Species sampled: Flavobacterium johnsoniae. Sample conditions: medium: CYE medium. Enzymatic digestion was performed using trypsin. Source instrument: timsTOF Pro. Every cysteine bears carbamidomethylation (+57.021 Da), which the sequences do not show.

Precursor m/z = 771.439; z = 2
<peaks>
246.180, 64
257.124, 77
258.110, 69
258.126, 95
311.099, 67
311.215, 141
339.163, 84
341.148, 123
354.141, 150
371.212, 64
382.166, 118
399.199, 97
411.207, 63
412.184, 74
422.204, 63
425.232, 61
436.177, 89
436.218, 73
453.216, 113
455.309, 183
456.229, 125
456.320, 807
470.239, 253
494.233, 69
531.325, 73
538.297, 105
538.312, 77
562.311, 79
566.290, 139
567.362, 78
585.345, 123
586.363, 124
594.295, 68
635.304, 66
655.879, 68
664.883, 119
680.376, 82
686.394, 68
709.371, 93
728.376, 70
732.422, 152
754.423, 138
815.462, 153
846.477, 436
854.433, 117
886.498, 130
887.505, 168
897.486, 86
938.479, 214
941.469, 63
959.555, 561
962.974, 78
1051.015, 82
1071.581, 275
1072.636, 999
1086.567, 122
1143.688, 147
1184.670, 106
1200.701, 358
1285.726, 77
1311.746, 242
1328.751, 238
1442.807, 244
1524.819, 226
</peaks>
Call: VNQGALLNFEPIVK
Estimated confidence: confident, 99%
Other contenders: -
Modified residues: none
Residues the ladder does not order: F9-E10, P11-I12, V13-K14
Explained peaks:
246.180: y2
456.320: y4
732.422: y6
846.477: y7
959.555: y8
1072.636: y9
1143.688: y10
1200.701: y11
1328.751: y12
664.883: y12²⁺
1442.807: y13
399.199: b4
470.239: b5
1086.567: b10
1311.746: y12-NH3
655.879: y12-H2O²⁺
382.166: b4-NH3
453.216: b5-NH3
566.290: b6-NH3
257.124: int(QGA)